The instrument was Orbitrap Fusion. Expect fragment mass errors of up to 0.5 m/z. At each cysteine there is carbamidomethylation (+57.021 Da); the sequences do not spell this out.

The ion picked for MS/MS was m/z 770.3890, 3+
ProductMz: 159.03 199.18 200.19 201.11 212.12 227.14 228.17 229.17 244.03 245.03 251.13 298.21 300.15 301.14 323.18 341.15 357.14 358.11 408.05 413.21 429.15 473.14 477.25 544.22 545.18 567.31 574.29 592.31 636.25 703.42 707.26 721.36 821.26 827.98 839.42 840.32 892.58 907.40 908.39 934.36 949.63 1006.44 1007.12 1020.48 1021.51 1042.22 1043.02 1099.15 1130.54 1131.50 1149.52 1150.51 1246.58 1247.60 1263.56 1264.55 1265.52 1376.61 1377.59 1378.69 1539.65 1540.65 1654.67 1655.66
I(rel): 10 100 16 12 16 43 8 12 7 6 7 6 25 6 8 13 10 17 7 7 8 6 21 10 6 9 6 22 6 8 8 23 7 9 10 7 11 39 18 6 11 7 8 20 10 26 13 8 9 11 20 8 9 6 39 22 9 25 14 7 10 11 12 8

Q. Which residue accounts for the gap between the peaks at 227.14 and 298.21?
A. The gap is 71.07, which matches alanine (A), residue mass 71.04.

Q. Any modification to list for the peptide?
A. Yes. Mods: a heavy SILAC label on K16 and a heavy SILAC label on K19.

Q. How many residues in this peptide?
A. 19 residues long.

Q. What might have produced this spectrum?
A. ILADLEDYLNELWEDK[Label:13C(6)15N(2)]EGK[Label:13C(6)15N(2)] - 99%

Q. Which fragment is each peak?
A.
immonium W: 159.03
a2: 199.18
y2: 212.12
b2: 227.14
b3: 298.21
y3-18: 323.18
y3: 341.15
b4: 413.21
y4: 477.25
y5-18: 574.29
y5: 592.31
b11-18(2+): 636.25
y6: 721.36
y13(2+): 827.98
y14(2+): 892.58
y7: 907.40
y7 M+1: 908.39
y16(2+): 1006.44
y8: 1020.48
y8 M+1: 1021.51
y17(2+): 1042.22
y9-18: 1131.50
y9: 1149.52
y9 M+1: 1150.51
y10-17: 1246.58
y10-17 M+1: 1247.60
y10: 1263.56
y10 M+1: 1264.55
y11: 1376.61
y11 M+1: 1377.59
y12: 1539.65
y12 M+1: 1540.65
y13: 1654.67
y13 M+1: 1655.66